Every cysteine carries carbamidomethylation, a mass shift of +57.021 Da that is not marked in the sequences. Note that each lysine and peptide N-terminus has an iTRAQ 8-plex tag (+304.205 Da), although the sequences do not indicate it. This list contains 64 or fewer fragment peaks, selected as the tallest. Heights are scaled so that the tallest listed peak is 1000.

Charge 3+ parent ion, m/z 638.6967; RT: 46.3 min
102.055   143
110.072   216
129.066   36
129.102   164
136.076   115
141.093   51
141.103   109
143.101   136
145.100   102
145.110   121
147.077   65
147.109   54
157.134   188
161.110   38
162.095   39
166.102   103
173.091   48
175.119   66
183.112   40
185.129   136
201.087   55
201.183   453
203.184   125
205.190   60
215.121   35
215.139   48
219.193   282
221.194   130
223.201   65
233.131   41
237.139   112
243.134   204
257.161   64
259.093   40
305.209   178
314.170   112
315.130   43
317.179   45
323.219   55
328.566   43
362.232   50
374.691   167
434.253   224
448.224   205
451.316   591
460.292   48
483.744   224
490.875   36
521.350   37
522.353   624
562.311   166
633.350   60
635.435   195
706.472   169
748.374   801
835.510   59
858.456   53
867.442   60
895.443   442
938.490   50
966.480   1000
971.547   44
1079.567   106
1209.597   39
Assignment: EQADFAIEALAK (60%); EQADFALEALAK (35%)
I/L variants: identical fragment masses.
Observed mass: 1913.068 Da
Assignments (best match):
m/z 966.48: b6
m/z 748.37: b4
m/z 522.35: y2
m/z 451.32: y1
m/z 895.44: b5
m/z 434.25: b1
m/z 243.13: internal IE
m/z 635.44: y3
m/z 157.13: internal AI-28
m/z 305.21: tag ion
m/z 706.47: y4
m/z 562.31: b2
m/z 102.06: immonium E
m/z 185.13: internal AI
m/z 314.17: internal AIE
m/z 1079.57: b7
m/z 633.35: b3
m/z 867.44: a5
m/z 835.51: y5
m/z 201.09: internal EA
m/z 938.49: a6
m/z 173.09: internal EA-28
m/z 215.14: internal IE-28
m/z 315.13: internal QAD

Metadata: The digesting enzyme was trypsin. The spectra were recorded on Q Exactive.